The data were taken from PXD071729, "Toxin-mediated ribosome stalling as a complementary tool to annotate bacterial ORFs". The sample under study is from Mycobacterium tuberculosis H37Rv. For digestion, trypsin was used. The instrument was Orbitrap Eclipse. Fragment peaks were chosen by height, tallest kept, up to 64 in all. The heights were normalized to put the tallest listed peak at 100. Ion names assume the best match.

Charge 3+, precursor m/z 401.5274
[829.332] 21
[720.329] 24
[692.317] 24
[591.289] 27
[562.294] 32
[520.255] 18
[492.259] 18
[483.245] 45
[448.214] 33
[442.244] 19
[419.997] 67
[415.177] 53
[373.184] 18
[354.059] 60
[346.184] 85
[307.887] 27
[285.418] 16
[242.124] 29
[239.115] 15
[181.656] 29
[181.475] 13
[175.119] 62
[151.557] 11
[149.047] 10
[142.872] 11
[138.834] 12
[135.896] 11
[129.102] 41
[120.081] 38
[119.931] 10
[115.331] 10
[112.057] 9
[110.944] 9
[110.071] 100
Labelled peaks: 110.071 (imm. H), 120.081 (imm. F), 175.119 (y1), 242.124 (y4++), 346.184 (y3), 373.184 (b3), 483.245 (y4), 492.259 (a4), 520.255 (b4), 591.289 (b5), 720.329 (b6)
Leading candidate: SREFAEHGNR
Estimated confidence: 0.99
Chemical formula: C49H75N19O17; Error: +1.3 ppm; Intensity explained: 46%; Bond coverage: 6 of 9; Protein's organism: Mycobacterium tuberculosis; Measured neutral mass: 1201.560 Da